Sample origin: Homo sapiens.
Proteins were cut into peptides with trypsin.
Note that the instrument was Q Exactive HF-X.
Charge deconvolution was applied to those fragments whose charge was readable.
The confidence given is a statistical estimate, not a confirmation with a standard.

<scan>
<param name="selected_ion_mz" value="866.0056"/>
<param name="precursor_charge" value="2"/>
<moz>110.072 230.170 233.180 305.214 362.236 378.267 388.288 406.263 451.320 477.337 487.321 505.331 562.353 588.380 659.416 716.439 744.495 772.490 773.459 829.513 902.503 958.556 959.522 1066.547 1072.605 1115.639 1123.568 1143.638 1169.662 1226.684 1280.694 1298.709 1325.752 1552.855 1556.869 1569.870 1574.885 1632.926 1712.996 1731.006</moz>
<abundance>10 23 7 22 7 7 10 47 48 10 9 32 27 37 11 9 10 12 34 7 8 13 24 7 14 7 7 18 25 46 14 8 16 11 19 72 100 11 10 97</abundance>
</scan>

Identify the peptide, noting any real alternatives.
[+304.2071]-TVGPLGEGGAHK[+304.2071]
Confidence: secure
Alternative assignments: none

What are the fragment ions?
110.072 is immonium H | 305.214 is cleaved tag | 378.267 is a1 | 406.263 is b1 | 451.320 is y1 | 477.337 is a2 | 487.321 is b2-H2O | 505.331 is b2 | 562.353 is b3 | 588.380 is y2 | 716.439 is y4 | 744.495 is a5 | 772.490 is b5 | 773.459 is y5 | 829.513 is b6 | 902.503 is y6 | 958.556 is b7 | 959.522 is y7 | 1072.605 is b9 | 1115.639 is a10 | 1143.638 is b10 | 1169.662 is y9 | 1226.684 is y10 | 1280.694 is b11 | 1325.752 is y11 | 1731.006 is precursor

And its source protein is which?
Filamin-A (FLNA, P21333), residues 2229 to 2240 (shared; other genes: 2).